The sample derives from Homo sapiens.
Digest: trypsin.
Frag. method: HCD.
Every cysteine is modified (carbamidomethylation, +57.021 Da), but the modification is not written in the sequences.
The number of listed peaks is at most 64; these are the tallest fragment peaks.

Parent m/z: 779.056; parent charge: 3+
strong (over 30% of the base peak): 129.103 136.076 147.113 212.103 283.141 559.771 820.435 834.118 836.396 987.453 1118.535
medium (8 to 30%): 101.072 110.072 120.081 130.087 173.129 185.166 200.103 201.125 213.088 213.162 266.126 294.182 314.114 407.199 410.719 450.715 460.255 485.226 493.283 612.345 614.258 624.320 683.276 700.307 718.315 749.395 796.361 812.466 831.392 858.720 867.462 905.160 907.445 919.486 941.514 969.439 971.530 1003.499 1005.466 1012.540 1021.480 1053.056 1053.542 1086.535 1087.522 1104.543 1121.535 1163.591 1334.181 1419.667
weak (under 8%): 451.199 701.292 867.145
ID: QPAGNYSLSSVLPNAPDMAQFK (confidence 99%)
PTMs: none
Molecular formula: C103H159N27O33S
Theoretical neutral mass: 2334.1314 Da
Bonds covered: 11 of 21
Assignments: 101.072 is a1, 120.081 is imm F, 129.103 is y1-H2O, 130.087 is y1-NH3, 136.076 is imm Y, 147.113 is y1, 173.129 is int. SL-CO, 185.166 is int. VL-CO, 200.103 is int. AQ, 201.125 is int. SL, 212.103 is int. PN, 213.088 is int. PD, 213.162 is int. VL, 283.141 is int. PNA, 294.182 is y2, 451.199 is b5-NH3, 493.283 is y4, 559.771 is y10 2+, 614.258 is b6-NH3, 624.320 is y5, 700.307 is b7-H2O, 701.292 is b7-NH3, 718.315 is b7, 836.396 is y7, 907.445 is y8, 987.453 is b10-H2O, 1005.466 is b10, 1021.480 is y9, 1086.535 is b11-H2O, 1104.543 is b11, 1118.535 is y10